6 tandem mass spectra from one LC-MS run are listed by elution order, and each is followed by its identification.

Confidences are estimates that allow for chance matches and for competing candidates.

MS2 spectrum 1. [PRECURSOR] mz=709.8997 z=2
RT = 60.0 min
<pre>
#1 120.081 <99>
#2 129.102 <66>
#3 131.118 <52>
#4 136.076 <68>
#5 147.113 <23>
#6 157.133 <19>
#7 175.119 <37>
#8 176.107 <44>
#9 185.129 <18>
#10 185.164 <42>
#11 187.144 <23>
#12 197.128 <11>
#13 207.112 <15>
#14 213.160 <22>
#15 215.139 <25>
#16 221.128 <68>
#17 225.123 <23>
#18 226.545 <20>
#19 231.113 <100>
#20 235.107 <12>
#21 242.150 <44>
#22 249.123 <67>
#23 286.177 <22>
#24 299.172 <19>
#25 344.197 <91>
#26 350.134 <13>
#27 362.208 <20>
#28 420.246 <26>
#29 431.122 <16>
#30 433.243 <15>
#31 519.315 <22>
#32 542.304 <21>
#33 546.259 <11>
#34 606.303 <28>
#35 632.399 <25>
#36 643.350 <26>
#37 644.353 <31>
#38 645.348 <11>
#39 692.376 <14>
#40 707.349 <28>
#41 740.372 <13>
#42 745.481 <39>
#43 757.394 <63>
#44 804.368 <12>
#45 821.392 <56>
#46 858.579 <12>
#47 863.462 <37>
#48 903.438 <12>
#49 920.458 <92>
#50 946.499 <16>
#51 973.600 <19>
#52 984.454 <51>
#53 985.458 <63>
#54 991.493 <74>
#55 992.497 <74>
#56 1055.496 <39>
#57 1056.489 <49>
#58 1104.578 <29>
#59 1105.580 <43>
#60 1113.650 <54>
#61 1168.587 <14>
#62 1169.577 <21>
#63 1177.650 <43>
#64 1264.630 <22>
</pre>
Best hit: IQGM[Oxidation]DIIIVTTAK
Posterior probability: 0.90
Precursor error: -0.1 ppm; Intensity explained: 19%; From protein: Large ribosomal subunit protein uL5 (rplE, H9UD85); Position in protein: 153-165
Identified fragments:
<pre>
#1 120.081 <99> n/a
#2 129.102 <66> y1-H2O
#3 131.118 <52> n/a
#4 136.076 <68> n/a
#5 147.113 <23> y1
#6 157.133 <19> n/a
#7 175.119 <37> n/a
#8 176.107 <44> n/a
#9 185.129 <18> n/a
#10 185.164 <42> n/a
#11 187.144 <23> n/a
#12 197.128 <11> n/a
#13 207.112 <15> n/a
#14 213.160 <22> n/a
#15 215.139 <25> n/a
#16 221.128 <68> n/a
#17 225.123 <23> b2-NH3
#18 226.545 <20> n/a
#19 231.113 <100> n/a
#20 235.107 <12> n/a
#21 242.150 <44> b2
#22 249.123 <67> n/a
#23 286.177 <22> n/a
#24 299.172 <19> b3
#25 344.197 <91> n/a
#26 350.134 <13> n/a
#27 362.208 <20> n/a
#28 420.246 <26> y4
#29 431.122 <16> n/a
#30 433.243 <15> n/a
#31 519.315 <22> y5
#32 542.304 <21> n/a
#33 546.259 <11> n/a
#34 606.303 <28> n/a
#35 632.399 <25> y6
#36 643.350 <26> n/a
#37 644.353 <31> y12-H2O^2
#38 645.348 <11> n/a
#39 692.376 <14> n/a
#40 707.349 <28> n/a
#41 740.372 <13> n/a
#42 745.481 <39> y7
#43 757.394 <63> n/a
#44 804.368 <12> n/a
#45 821.392 <56> n/a
#46 858.579 <12> n/a
#47 863.462 <37> n/a
#48 903.438 <12> n/a
#49 920.458 <92> n/a
#50 946.499 <16> n/a
#51 973.600 <19> y9
#52 984.454 <51> n/a
#53 985.458 <63> n/a
#54 991.493 <74> n/a
#55 992.497 <74> n/a
#56 1055.496 <39> n/a
#57 1056.489 <49> n/a
#58 1104.578 <29> n/a
#59 1105.580 <43> n/a
#60 1113.650 <54> y11-CH4SO
#61 1168.587 <14> n/a
#62 1169.577 <21> n/a
#63 1177.650 <43> y11
#64 1264.630 <22> n/a
</pre>
Likely co-fragmented peptide: FTLAYNTGNLM[Oxidation]R (2+, m/z 708.85): y1 175.119, b2 249.123, b3 362.208, b4 433.243, y5 606.303, y6 707.349, y7 821.392, y8 984.454, y9 1055.496, y10 1168.587

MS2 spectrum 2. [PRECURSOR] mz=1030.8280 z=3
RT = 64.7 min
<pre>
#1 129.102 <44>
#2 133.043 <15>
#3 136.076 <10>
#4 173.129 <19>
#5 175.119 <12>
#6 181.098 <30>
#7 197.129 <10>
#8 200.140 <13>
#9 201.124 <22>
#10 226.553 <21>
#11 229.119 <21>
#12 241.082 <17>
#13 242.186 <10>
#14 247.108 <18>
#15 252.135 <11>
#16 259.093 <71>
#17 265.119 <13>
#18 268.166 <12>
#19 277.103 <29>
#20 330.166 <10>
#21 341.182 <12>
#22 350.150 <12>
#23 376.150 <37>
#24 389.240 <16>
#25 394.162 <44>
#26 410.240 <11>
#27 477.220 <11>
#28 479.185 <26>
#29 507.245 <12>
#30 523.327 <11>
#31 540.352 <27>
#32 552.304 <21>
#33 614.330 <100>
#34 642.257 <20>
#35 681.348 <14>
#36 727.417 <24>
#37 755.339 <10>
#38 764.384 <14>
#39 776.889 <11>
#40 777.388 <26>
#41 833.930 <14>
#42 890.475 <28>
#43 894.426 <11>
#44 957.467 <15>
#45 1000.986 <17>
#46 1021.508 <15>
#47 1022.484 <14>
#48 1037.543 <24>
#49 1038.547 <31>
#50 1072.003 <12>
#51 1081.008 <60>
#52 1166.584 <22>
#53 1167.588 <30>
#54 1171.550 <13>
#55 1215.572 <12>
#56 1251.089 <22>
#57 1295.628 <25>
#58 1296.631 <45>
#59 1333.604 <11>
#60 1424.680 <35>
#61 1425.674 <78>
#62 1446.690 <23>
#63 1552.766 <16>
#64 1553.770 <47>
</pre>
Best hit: AKVLQPETDLSC[Carbamidomethyl]AKDAADSC[Carbamidomethyl]PTAAITVEE
Posterior probability: 0.90
Precursor error: +2.9 ppm; Intensity explained: 23%; From protein: Ferredoxin (Ferpe_0002, H9U9H2); Position in protein: 32-60
Identified fragments:
<pre>
#1 129.102 <44> n/a
#2 133.043 <15> immonium C(cam)
#3 136.076 <10> n/a
#4 173.129 <19> n/a
#5 175.119 <12> n/a
#6 181.098 <30> n/a
#7 197.129 <10> n/a
#8 200.140 <13> b2
#9 201.124 <22> n/a
#10 226.553 <21> n/a
#11 229.119 <21> n/a
#12 241.082 <17> n/a
#13 242.186 <10> n/a
#14 247.108 <18> n/a
#15 252.135 <11> n/a
#16 259.093 <71> y2-H2O
#17 265.119 <13> n/a
#18 268.166 <12> n/a
#19 277.103 <29> y2
#20 330.166 <10> internal TDL
#21 341.182 <12> internal PTAA
#22 350.150 <12> n/a
#23 376.150 <37> n/a
#24 389.240 <16> n/a
#25 394.162 <44> n/a
#26 410.240 <11> n/a
#27 477.220 <11> y4
#28 479.185 <26> n/a
#29 507.245 <12> n/a
#30 523.327 <11> b5-NH3
#31 540.352 <27> b5
#32 552.304 <21> n/a
#33 614.330 <100> n/a
#34 642.257 <20> n/a
#35 681.348 <14> n/a
#36 727.417 <24> n/a
#37 755.339 <10> n/a
#38 764.384 <14> n/a
#39 776.889 <11> n/a
#40 777.388 <26> n/a
#41 833.930 <14> n/a
#42 890.475 <28> n/a
#43 894.426 <11> n/a
#44 957.467 <15> b18^2
#45 1000.986 <17> b19^2
#46 1021.508 <15> n/a
#47 1022.484 <14> n/a
#48 1037.543 <24> n/a
#49 1038.547 <31> n/a
#50 1072.003 <12> b20-H2O^2
#51 1081.008 <60> b20^2
#52 1166.584 <22> n/a
#53 1167.588 <30> n/a
#54 1171.550 <13> n/a
#55 1215.572 <12> b23^2
#56 1251.089 <22> b24^2
#57 1295.628 <25> n/a
#58 1296.631 <45> n/a
#59 1333.604 <11> n/a
#60 1424.680 <35> n/a
#61 1425.674 <78> n/a
#62 1446.690 <23> n/a
#63 1552.766 <16> n/a
#64 1553.770 <47> n/a
</pre>

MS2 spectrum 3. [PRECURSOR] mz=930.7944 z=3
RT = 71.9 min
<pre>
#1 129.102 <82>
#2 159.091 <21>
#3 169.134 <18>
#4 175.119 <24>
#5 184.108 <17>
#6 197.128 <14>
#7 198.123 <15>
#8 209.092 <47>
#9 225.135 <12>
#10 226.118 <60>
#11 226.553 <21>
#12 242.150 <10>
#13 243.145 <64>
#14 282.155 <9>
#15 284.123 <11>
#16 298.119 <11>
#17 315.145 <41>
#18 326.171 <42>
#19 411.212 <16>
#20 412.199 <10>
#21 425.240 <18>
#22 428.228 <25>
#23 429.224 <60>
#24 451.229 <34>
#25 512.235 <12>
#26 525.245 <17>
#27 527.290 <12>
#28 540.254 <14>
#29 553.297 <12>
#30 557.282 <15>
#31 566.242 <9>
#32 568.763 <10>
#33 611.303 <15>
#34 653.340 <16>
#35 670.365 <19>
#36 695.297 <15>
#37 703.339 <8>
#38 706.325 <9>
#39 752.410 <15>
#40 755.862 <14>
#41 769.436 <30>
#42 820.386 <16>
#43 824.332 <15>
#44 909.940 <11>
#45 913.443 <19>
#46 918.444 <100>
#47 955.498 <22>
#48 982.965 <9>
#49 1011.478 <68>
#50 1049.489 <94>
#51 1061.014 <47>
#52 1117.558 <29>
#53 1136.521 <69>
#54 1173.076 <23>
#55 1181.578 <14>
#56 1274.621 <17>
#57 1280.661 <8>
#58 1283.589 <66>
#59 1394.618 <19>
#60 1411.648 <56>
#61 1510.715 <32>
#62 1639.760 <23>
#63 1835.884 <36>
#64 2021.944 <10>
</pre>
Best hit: NKWQLVGEPVEVQFSPKEEDFER
Posterior probability: 0.99
Precursor error: -1.7 ppm; Intensity explained: 82%; From protein: Flavoprotein (Ferpe_0664, H9UB99); Position in protein: 360-382
Identified fragments:
<pre>
#1 129.102 <82> n/a
#2 159.091 <21> immonium W
#3 169.134 <18> internal PV-CO
#4 175.119 <24> y1
#5 184.108 <17> n/a
#6 197.128 <14> internal PV
#7 198.123 <15> n/a
#8 209.092 <47> n/a
#9 225.135 <12> b2-H2O
#10 226.118 <60> y3^2
#11 226.553 <21> n/a
#12 242.150 <10> internal QL
#13 243.145 <64> b2
#14 282.155 <9> n/a
#15 284.123 <11> internal GEP
#16 298.119 <11> n/a
#17 315.145 <41> internal WQ
#18 326.171 <42> internal EPV
#19 411.212 <16> b3-H2O
#20 412.199 <10> b3-NH3
#21 425.240 <18> internal PVEV
#22 428.228 <25> internal WQL
#23 429.224 <60> b3
#24 451.229 <34> y3
#25 512.235 <12> n/a
#26 525.245 <17> y8^2
#27 527.290 <12> n/a
#28 540.254 <14> b4-NH3
#29 553.297 <12> internal PVEVQ
#30 557.282 <15> b4
#31 566.242 <9> n/a
#32 568.763 <10> y9^2
#33 611.303 <15> n/a
#34 653.340 <16> b5-NH3
#35 670.365 <19> b5
#36 695.297 <15> y5
#37 703.339 <8> n/a
#38 706.325 <9> y11^2
#39 752.410 <15> b6-NH3
#40 755.862 <14> y12^2
#41 769.436 <30> b6
#42 820.386 <16> y13^2
#43 824.332 <15> n/a
#44 909.940 <11> n/a
#45 913.443 <19> n/a
#46 918.444 <100> y15^2
#47 955.498 <22> b8
#48 982.965 <9> y16^2
#49 1011.478 <68> y17^2
#50 1049.489 <94> y8
#51 1061.014 <47> y18^2
#52 1117.558 <29> y19^2
#53 1136.521 <69> y9
#54 1173.076 <23> y20-NH3^2
#55 1181.578 <14> y20^2
#56 1274.621 <17> y21^2
#57 1280.661 <8> b11
#58 1283.589 <66> y10
#59 1394.618 <19> y11-NH3
#60 1411.648 <56> y11
#61 1510.715 <32> y12
#62 1639.760 <23> y13
#63 1835.884 <36> y15
#64 2021.944 <10> y17
</pre>

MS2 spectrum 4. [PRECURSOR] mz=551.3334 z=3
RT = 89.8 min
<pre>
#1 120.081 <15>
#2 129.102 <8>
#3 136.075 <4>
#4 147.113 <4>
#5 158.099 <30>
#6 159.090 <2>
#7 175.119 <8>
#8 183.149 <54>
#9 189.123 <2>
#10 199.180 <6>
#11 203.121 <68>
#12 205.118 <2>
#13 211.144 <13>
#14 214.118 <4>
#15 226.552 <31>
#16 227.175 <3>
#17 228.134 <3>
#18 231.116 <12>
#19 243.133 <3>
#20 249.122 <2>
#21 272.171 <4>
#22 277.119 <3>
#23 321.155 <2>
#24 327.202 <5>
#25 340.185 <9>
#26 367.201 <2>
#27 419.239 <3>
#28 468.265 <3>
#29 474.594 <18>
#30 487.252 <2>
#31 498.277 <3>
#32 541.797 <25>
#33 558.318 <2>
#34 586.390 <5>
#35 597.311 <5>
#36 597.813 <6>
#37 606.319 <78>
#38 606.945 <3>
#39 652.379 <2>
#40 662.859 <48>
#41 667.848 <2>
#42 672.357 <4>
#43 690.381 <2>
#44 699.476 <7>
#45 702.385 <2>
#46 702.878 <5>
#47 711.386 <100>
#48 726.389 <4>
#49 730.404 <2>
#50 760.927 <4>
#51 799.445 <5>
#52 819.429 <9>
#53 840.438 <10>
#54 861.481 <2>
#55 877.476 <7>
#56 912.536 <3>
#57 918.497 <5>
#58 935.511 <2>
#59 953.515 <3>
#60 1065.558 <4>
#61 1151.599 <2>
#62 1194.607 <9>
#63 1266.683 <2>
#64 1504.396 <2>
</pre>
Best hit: NRINLDNIIVNIIK
Posterior probability: 0.90
Precursor error: +0.2 ppm; Intensity explained: 7%; From protein: Glycosyl transferase group 1 (Ferpe_1110, H9UCG9); Position in protein: 69-82
Identified fragments:
<pre>
#1 120.081 <15> n/a
#2 129.102 <8> y1-H2O
#3 136.075 <4> n/a
#4 147.113 <4> y1
#5 158.099 <30> n/a
#6 159.090 <2> n/a
#7 175.119 <8> n/a
#8 183.149 <54> n/a
#9 189.123 <2> n/a
#10 199.180 <6> n/a
#11 203.121 <68> n/a
#12 205.118 <2> n/a
#13 211.144 <13> n/a
#14 214.118 <4> n/a
#15 226.552 <31> n/a
#16 227.175 <3> n/a
#17 228.134 <3> n/a
#18 231.116 <12> n/a
#19 243.133 <3> n/a
#20 249.122 <2> n/a
#21 272.171 <4> n/a
#22 277.119 <3> n/a
#23 321.155 <2> n/a
#24 327.202 <5> n/a
#25 340.185 <9> n/a
#26 367.201 <2> n/a
#27 419.239 <3> n/a
#28 468.265 <3> n/a
#29 474.594 <18> n/a
#30 487.252 <2> n/a
#31 498.277 <3> b4
#32 541.797 <25> n/a
#33 558.318 <2> n/a
#34 586.390 <5> y5
#35 597.311 <5> n/a
#36 597.813 <6> n/a
#37 606.319 <78> n/a
#38 606.945 <3> n/a
#39 652.379 <2> n/a
#40 662.859 <48> n/a
#41 667.848 <2> n/a
#42 672.357 <4> n/a
#43 690.381 <2> n/a
#44 699.476 <7> y6
#45 702.385 <2> n/a
#46 702.878 <5> n/a
#47 711.386 <100> n/a
#48 726.389 <4> b6
#49 730.404 <2> n/a
#50 760.927 <4> n/a
#51 799.445 <5> n/a
#52 819.429 <9> n/a
#53 840.438 <10> b7
#54 861.481 <2> n/a
#55 877.476 <7> n/a
#56 912.536 <3> n/a
#57 918.497 <5> n/a
#58 935.511 <2> b8-H2O
#59 953.515 <3> b8
#60 1065.558 <4> n/a
#61 1151.599 <2> n/a
#62 1194.607 <9> n/a
#63 1266.683 <2> n/a
#64 1504.396 <2> n/a
</pre>

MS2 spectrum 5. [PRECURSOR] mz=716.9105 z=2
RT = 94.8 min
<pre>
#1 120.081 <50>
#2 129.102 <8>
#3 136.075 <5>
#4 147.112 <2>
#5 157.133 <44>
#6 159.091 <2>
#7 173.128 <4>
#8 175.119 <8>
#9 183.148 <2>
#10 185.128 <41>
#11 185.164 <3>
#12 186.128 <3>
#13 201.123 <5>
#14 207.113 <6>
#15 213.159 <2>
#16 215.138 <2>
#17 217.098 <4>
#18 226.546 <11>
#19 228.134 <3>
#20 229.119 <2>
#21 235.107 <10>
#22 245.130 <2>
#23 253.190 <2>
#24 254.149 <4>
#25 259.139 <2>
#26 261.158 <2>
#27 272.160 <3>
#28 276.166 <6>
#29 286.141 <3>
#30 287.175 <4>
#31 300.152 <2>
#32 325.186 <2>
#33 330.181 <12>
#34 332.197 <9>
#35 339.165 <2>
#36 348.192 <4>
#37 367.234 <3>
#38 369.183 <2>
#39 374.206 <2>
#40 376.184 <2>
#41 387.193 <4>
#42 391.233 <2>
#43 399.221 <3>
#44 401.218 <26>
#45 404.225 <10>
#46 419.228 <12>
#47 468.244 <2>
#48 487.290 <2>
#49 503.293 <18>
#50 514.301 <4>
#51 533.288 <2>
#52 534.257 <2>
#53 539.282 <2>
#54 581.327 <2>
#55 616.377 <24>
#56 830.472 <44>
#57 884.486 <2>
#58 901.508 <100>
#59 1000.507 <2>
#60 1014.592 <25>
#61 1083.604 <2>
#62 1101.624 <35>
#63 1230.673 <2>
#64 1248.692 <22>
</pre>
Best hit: AIFSIADVIVQTR
Posterior probability: 0.99
Precursor error: -1.5 ppm; Intensity explained: 88%; From protein: Methyl-accepting chemotaxis protein (Ferpe_0218, H9UA26); Position in protein: 445-457
Identified fragments:
<pre>
#1 120.081 <50> immonium F
#2 129.102 <8> n/a
#3 136.075 <5> n/a
#4 147.112 <2> n/a
#5 157.133 <44> a2
#6 159.091 <2> n/a
#7 173.128 <4> internal SI-CO
#8 175.119 <8> y1
#9 183.148 <2> n/a
#10 185.128 <41> b2
#11 185.164 <3> internal VI-CO
#12 186.128 <3> n/a
#13 201.123 <5> internal SI
#14 207.113 <6> internal FS-CO
#15 213.159 <2> internal VI
#16 215.138 <2> n/a
#17 217.098 <4> internal FS-H2O
#18 226.546 <11> n/a
#19 228.134 <3> internal VQ
#20 229.119 <2> n/a
#21 235.107 <10> internal FS
#22 245.130 <2> n/a
#23 253.190 <2> n/a
#24 254.149 <4> internal SIA-H2O
#25 259.139 <2> y2-NH3
#26 261.158 <2> internal IF
#27 272.160 <3> internal SIA
#28 276.166 <6> y2
#29 286.141 <3> internal ADV
#30 287.175 <4> n/a
#31 300.152 <2> internal IAD
#32 325.186 <2> n/a
#33 330.181 <12> internal IFS-H2O
#34 332.197 <9> b3
#35 339.165 <2> n/a
#36 348.192 <4> internal IFS
#37 367.234 <3> n/a
#38 369.183 <2> n/a
#39 374.206 <2> n/a
#40 376.184 <2> n/a
#41 387.193 <4> n/a
#42 391.233 <2> a4
#43 399.221 <3> internal IADV
#44 401.218 <26> b4-H2O
#45 404.225 <10> y3
#46 419.228 <12> b4
#47 468.244 <2> n/a
#48 487.290 <2> n/a
#49 503.293 <18> y4
#50 514.301 <4> b5-H2O
#51 533.288 <2> n/a
#52 534.257 <2> n/a
#53 539.282 <2> n/a
#54 581.327 <2> n/a
#55 616.377 <24> y5
#56 830.472 <44> y7
#57 884.486 <2> y8-NH3
#58 901.508 <100> y8
#59 1000.507 <2> n/a
#60 1014.592 <25> y9
#61 1083.604 <2> n/a
#62 1101.624 <35> y10
#63 1230.673 <2> y11-H2O
#64 1248.692 <22> y11
</pre>

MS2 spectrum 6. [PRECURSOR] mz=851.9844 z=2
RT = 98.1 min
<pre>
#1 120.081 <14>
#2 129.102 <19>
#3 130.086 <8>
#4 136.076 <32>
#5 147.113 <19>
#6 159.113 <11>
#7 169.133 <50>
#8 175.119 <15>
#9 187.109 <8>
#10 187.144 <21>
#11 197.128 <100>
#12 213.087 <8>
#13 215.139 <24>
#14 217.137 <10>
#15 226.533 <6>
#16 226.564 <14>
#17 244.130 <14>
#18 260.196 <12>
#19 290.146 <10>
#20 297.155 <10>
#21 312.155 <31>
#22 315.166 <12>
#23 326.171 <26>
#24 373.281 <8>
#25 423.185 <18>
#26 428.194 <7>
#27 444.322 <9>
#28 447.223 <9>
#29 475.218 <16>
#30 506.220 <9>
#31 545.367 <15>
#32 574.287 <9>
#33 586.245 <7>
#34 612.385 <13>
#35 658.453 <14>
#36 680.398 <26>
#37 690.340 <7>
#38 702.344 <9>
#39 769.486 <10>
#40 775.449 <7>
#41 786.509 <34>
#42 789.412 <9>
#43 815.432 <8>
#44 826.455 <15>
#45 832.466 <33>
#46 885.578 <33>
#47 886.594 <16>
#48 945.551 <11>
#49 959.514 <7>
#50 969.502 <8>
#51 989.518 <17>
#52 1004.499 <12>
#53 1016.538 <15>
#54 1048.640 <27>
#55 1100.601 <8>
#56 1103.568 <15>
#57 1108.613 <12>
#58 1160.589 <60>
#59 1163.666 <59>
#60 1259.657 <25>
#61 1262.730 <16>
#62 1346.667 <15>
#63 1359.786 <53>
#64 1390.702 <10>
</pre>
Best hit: LTEPVDYVQLTALLK
Posterior probability: 0.99
Precursor error: -0.6 ppm; Intensity explained: 55%; From protein: UDP-N-acetylglucosamine 2-epimerase (non-hydrolyzing) (Ferpe_0737, H9UBG4); Position in protein: 257-271
Identified fragments:
<pre>
#1 120.081 <14> n/a
#2 129.102 <19> y1-H2O
#3 130.086 <8> y1-NH3
#4 136.076 <32> immonium Y
#5 147.113 <19> y1
#6 159.113 <11> n/a
#7 169.133 <50> n/a
#8 175.119 <15> n/a
#9 187.109 <8> n/a
#10 187.144 <21> a2
#11 197.128 <100> b2-H2O
#12 213.087 <8> n/a
#13 215.139 <24> b2
#14 217.137 <10> n/a
#15 226.533 <6> n/a
#16 226.564 <14> n/a
#17 244.130 <14> n/a
#18 260.196 <12> y2
#19 290.146 <10> n/a
#20 297.155 <10> n/a
#21 312.155 <31> internal PVD
#22 315.166 <12> n/a
#23 326.171 <26> b3-H2O
#24 373.281 <8> y3
#25 423.185 <18> n/a
#26 428.194 <7> n/a
#27 444.322 <9> y4
#28 447.223 <9> n/a
#29 475.218 <16> internal PVDY
#30 506.220 <9> n/a
#31 545.367 <15> y5
#32 574.287 <9> internal PVDYV
#33 586.245 <7> n/a
#34 612.385 <13> n/a
#35 658.453 <14> y6
#36 680.398 <26> y12^2
#37 690.340 <7> n/a
#38 702.344 <9> internal PVDYVQ
#39 769.486 <10> y7-NH3
#40 775.449 <7> n/a
#41 786.509 <34> y7
#42 789.412 <9> n/a
#43 815.432 <8> n/a
#44 826.455 <15> n/a
#45 832.466 <33> n/a
#46 885.578 <33> y8
#47 886.594 <16> n/a
#48 945.551 <11> n/a
#49 959.514 <7> n/a
#50 969.502 <8> n/a
#51 989.518 <17> n/a
#52 1004.499 <12> n/a
#53 1016.538 <15> n/a
#54 1048.640 <27> y9
#55 1100.601 <8> n/a
#56 1103.568 <15> n/a
#57 1108.613 <12> n/a
#58 1160.589 <60> n/a
#59 1163.666 <59> y10
#60 1259.657 <25> b11
#61 1262.730 <16> y11
#62 1346.667 <15> n/a
#63 1359.786 <53> y12
#64 1390.702 <10> n/a
</pre>
Likely co-fragmented peptide: SVGAMVGSGGIVAITDDR (2+, m/z 852.93): y1 175.119, b2 187.109, b3 244.130, y2 290.146, b4 315.166, y4 506.220, y6 690.340, y7 789.412, y9 959.514, y10 1016.538, y11 1103.568, y12 1160.589, y14 1390.702

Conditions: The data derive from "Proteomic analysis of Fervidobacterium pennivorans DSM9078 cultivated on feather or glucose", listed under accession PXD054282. Sample species: Fervidobacterium pennivorans DSM 9078. Protein cleavage by trypsin. Instrument used: Orbitrap Exploris 480.